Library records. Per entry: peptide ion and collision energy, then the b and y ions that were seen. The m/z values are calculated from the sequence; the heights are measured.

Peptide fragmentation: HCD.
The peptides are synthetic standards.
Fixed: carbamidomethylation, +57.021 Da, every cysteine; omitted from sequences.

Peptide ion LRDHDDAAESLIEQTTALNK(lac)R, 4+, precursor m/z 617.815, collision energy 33
175.119 728 y1
319.156 56 b5²⁺
375.235 136 y2
376.670 302 b6²⁺
387.727 79 y6²⁺
412.188 529 b7²⁺
447.707 371 b8²⁺
489.278 437 y3
512.228 489 b9²⁺
555.744 999 b10²⁺
602.362 818 y4
612.286 430 b11²⁺
668.828 231 b12²⁺
673.399 809 y5
733.350 211 b13²⁺
752.332 149 b6
774.447 764 y6
823.369 136 b7
875.495 442 y7
990.487 93 b18²⁺
1003.553 138 y8
1023.449 122 b9
1110.481 159 b10
1132.596 110 y9
1223.565 199 b11
1336.649 91 b12

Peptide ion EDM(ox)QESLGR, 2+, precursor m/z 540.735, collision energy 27
175.119 80 y1
232.140 699 y2
245.077 50 b2
345.182 20 y6²⁺
345.224 280 y3
392.112 80 b3
418.700 330 y7²⁺
432.257 999 y4
476.214 90 y8²⁺
520.171 30 b4
561.299 699 y5
649.213 40 b5
689.358 549 y6
836.393 100 y7
951.420 20 y8

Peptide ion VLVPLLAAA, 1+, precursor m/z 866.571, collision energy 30
161.092 70 y2
213.160 400 b2
232.129 20 y3
312.228 130 b3
345.213 140 y4
409.281 80 b4
522.365 200 b5
555.350 999 y6
635.449 120 b6
654.419 80 y7
706.486 100 b7

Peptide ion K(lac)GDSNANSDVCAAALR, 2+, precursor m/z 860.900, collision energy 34
175.119 999 y1
258.145 470 b2
288.203 206 y2
359.240 450 y3
373.172 846 b3
430.277 341 y4
460.204 279 b4
501.314 364 y5
574.247 186 b5
645.284 237 b6
759.327 80 b7
961.386 60 b9
1520.676 305 y15

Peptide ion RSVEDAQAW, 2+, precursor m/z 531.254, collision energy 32
205.097 759 y1
276.134 370 y2
294.143 40 b5²⁺
329.661 130 b6²⁺
343.209 40 b3
393.691 20 b7²⁺
429.209 30 b8²⁺
472.251 100 b4
587.278 669 b5
658.315 440 b6
786.374 999 b7
857.411 789 b8

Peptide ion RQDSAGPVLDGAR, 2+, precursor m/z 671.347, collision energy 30
175.119 143 y1
303.178 999 y3
400.194 428 b3
942.500 428 y10
1039.517 714 b10

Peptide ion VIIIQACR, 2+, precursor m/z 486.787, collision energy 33
175.119 113 y1
213.160 434 b2
324.168 16 y5²⁺
326.244 91 b3
335.150 29 y2
406.187 129 y3
534.245 395 y4
647.329 562 y5
760.413 999 y6
873.497 78 y7

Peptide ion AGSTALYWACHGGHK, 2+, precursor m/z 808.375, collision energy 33
129.066 244 b2
147.113 386 y1
216.098 230 b3
317.146 284 b4
388.183 601 b5
398.215 481 y4
476.714 107 y8²⁺
501.267 99 b6
535.274 501 y5
664.330 161 b7
695.304 623 y6
952.421 999 y8
1115.484 860 y9
1228.568 336 y10

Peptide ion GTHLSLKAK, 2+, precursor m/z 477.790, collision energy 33
147.113 879 y1
159.076 60 b2
218.150 539 y2
296.135 879 b3
346.245 200 y3
398.756 999 y7²⁺
404.737 60 b8²⁺
409.219 280 b4
449.279 100 y8²⁺
459.329 160 y4
496.251 220 b5
546.361 859 y5
609.336 120 b6
659.445 919 y6
737.430 60 b7
796.504 160 y7
808.468 120 b8

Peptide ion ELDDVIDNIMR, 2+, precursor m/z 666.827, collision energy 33
175.119 251 y1
243.134 95 b2
306.159 97 y2
419.243 48 y3
473.188 70 b4
533.286 407 y4
572.256 28 b5
648.313 581 y5
761.397 999 y6
860.466 252 y7
975.493 256 y8
1090.520 598 y9
1203.604 21 y10

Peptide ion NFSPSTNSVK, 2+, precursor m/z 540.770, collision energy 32
147.113 60 y1
246.181 20 y2
262.119 689 b2
333.213 60 y3
349.151 180 b3
366.698 260 y7²⁺
410.214 40 y8²⁺
447.256 50 y4
548.304 70 y5
635.336 130 y6
732.389 999 y7
819.421 869 y8
966.489 20 y9